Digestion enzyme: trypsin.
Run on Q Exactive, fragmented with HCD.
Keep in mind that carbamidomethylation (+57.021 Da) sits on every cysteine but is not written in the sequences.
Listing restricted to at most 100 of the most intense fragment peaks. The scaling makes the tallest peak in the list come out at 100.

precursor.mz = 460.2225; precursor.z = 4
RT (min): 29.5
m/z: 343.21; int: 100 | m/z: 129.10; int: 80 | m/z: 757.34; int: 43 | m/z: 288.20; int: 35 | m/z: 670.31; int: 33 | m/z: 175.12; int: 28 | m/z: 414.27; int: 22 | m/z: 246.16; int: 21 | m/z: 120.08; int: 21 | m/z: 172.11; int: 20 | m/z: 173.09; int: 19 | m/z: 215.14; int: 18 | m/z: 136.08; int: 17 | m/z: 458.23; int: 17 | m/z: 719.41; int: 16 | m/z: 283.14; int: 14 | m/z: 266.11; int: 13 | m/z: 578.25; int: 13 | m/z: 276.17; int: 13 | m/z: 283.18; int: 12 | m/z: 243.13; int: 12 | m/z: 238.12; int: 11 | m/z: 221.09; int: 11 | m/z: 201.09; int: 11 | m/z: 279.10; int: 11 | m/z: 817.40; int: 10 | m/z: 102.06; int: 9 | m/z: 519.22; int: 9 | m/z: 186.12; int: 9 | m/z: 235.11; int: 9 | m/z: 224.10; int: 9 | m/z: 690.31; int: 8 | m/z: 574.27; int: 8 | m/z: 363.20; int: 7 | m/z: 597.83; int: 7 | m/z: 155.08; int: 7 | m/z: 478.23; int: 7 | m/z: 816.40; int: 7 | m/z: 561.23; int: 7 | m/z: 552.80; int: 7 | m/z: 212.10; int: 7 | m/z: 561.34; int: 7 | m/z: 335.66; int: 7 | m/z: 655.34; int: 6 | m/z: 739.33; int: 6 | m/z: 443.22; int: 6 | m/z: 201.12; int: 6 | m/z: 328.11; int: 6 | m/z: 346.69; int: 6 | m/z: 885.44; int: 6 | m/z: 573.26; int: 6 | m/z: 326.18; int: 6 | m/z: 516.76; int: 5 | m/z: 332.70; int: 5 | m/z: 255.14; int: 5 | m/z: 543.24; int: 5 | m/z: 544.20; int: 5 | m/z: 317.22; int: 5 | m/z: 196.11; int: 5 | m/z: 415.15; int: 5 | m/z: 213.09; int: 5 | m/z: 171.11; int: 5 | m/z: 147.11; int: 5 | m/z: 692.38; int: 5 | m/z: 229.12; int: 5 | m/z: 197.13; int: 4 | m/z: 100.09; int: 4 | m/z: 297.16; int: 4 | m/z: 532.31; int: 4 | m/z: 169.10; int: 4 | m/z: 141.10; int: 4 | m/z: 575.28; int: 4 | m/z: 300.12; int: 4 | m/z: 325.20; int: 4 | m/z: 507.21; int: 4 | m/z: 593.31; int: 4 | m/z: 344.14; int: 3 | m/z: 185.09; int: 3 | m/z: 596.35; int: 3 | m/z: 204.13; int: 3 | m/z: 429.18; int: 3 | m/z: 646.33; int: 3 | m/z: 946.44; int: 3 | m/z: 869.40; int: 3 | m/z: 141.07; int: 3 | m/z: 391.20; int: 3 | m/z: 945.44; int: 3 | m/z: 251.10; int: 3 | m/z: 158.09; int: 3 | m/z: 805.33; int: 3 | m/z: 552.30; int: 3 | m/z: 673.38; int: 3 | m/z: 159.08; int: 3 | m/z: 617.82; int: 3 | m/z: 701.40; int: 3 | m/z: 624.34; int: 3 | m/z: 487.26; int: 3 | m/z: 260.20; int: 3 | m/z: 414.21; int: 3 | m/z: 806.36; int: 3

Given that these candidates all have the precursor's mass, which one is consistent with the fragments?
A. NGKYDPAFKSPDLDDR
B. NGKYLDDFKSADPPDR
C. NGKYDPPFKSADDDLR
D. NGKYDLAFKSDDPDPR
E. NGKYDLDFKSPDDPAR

Option E.

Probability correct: 99%
What each peak is: 175.12 [y1], 246.16 [y2], 343.21 [y3], 172.11 [y3^2+], 458.23 [y4], 573.26 [y5], 670.31 [y6], 335.66 [y6^2+], 757.34 [y7], 885.44 [y8], 443.22 [y8^2+], 516.76 [y9^2+], 574.27 [y10^2+], 575.28 [y15^3+], 578.25 [b5], 806.36 [b7], 158.09 [y1-17], 325.20 [y3-18], 326.18 [y3-17], 739.33 [y7-18], 283.14 [b3-17], 561.23 [b5-17], 300.12 [internal SPD], 328.11 [internal PDD], 344.14 [internal DLD], 363.20 [internal FKS], 391.20 [internal DFK], 415.15 [internal SPDD], 478.23 [internal DFKS], 507.21 [internal YDLD], 120.08 [F immonium], 136.08 [Y immonium]